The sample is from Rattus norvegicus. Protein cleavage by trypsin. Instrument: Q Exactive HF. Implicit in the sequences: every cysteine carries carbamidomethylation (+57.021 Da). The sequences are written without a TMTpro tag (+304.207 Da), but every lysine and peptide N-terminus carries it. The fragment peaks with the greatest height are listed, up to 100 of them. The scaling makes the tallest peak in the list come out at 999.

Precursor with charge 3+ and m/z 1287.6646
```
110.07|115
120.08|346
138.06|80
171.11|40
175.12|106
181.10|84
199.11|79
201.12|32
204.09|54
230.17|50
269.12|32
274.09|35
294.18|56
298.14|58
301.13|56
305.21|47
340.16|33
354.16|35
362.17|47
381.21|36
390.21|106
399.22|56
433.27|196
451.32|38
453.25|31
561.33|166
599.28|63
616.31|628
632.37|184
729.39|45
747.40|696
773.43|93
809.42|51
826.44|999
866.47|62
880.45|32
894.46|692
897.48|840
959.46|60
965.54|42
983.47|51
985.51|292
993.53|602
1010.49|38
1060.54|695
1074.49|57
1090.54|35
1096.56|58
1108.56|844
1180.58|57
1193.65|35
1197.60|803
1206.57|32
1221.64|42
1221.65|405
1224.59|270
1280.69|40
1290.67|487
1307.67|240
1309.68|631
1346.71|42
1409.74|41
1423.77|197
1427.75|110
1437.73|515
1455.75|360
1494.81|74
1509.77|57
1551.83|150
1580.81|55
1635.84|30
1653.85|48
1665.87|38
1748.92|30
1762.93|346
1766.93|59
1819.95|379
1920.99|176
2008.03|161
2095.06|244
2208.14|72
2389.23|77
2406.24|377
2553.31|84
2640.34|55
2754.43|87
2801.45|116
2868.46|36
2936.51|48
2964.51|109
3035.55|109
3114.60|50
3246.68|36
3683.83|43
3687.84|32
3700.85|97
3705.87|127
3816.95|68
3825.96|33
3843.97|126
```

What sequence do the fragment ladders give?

Given a precursor m/z of 1287.6646 and a charge of 3+, the neutral mass equals 3859.972 Da.

y series, C-terminal residue first, counted from water plus a proton (19.018):
y1 175.12: +156.10 = R
y3 390.21: +215.09 = perhaps N + T, or Q + S (order unknown)
y5 616.31: +226.10 = perhaps E + P (order unknown)
y6 729.39: +113.08 = L/I
y7 826.44: +97.05 = P
y8 897.48: +71.04 = A
y9 1060.54: +163.06 = Y
y10 1197.60: +137.06 = H
y12 1423.77: +226.17 = tentatively L/I + L/I
y13 1494.81: +71.04 = A
y14 1551.83: +57.02 = G
y15 1665.87: +114.04 = N
y16 1762.93: +97.06 = P
y17 1819.95: +57.02 = G
y18 1920.99: +101.04 = T
y19 2008.03: +87.04 = S
y20 2095.06: +87.03 = S
y21 2208.14: +113.08 = L/I
y23 2406.24: +198.10 = perhaps P + T (order unknown)
y24 2553.31: +147.07 = F
y25 2640.34: +87.03 = S
y27 2868.46: +228.12 = perhaps D + L/I, or E + V (order unknown)
y29 3114.60: +246.14 = perhaps F + V (order unknown)
Remaining mass between the last y ion and MH+: 746.38 = an unread stretch

b ladder, read from the N-terminal end, beginning with a proton (1.007):
b1 433.27: +432.26 = Q with the terminal +304.21
b2 561.33: +128.06 = Q
b3 632.37: +71.04 = A
b4 747.40: +115.03 = D
b5 894.46: +147.06 = F
b6 993.53: +99.07 = V
b7 1108.56: +115.03 = D
b8 1221.65: +113.09 = L/I
b10 1455.75: +234.10 = perhaps A + Y, or F + S, or H + P (order unknown)
b12 1653.85: +198.10 = perhaps P + T (order unknown)
b13 1766.93: +113.08 = L/I
b? 2801.45: +1034.52 = an unread stretch
b? 2964.51: +163.06 = Y
b? 3035.55: +71.04 = A

Result: QQADFVDLSF<gap 198.10>LSSTGPNGA<gap 226.17>HYAPL<gap 226.10><gap 215.09>R, incomplete where a mass is shown. L is written for L/I.

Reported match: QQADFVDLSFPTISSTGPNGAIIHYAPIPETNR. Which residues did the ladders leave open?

PT weighs 198.100, for the gap of 198.10.
II weighs 226.168, for the gap of 226.17.
PE weighs 226.095, for the gap of 226.10.
TN weighs 215.091, for the gap of 215.09.
The whole peptide comes to 3859.971 Da, against 3859.972 measured.

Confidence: very strong
Marked peaks:
110.07,H immonium
120.08,F immonium
171.11,int. PT-CO
175.12,y1+
181.10,int. PT-H2O
199.11,int. PT
201.12,int. LS
269.12,int. GPN
301.13,int. HY
305.21,intact tag
340.16,int. PNGA
362.17,int. DFV
390.21,y3+
399.22,int. PTIS
433.27,b1+
453.25,int. PNGAI
561.33,b2+
599.28,y5-NH3+
616.31,y5+
632.37,b3+
729.39,y6+
747.40,b4+
809.42,y7-NH3+
826.44,y7+
866.47,a5+
880.45,y8-NH3+
894.46,b5+
897.48,y8+
965.54,a6+
993.53,b6+
1060.54,y9+
1090.54,b7-H2O+
1108.56,b7+
1180.58,y10-NH3+
1193.65,a8+
1197.60,y10+
1221.65,b8+
1290.67,b9-H2O+
1423.77,y12+
1427.75,a10+
1437.73,b10-H2O+
1455.75,b10+
1494.81,y13+
1509.77,b26-NH3++
1551.83,y14+
1635.84,b12-H2O+
1653.85,b12+
1665.87,y15+
1748.92,b13-H2O+
1762.93,y16+
1766.93,b13+
1819.95,y17+
1920.99,y18+
2008.03,y19+
2095.06,y20+
2208.14,y21+
2389.23,y23-NH3+
2406.24,y23+
2553.31,y24+
2640.34,y25+
2801.45,b24+
2868.46,y27+
2936.51,a25+
2964.51,b25+
3035.55,b26+
3114.60,y29+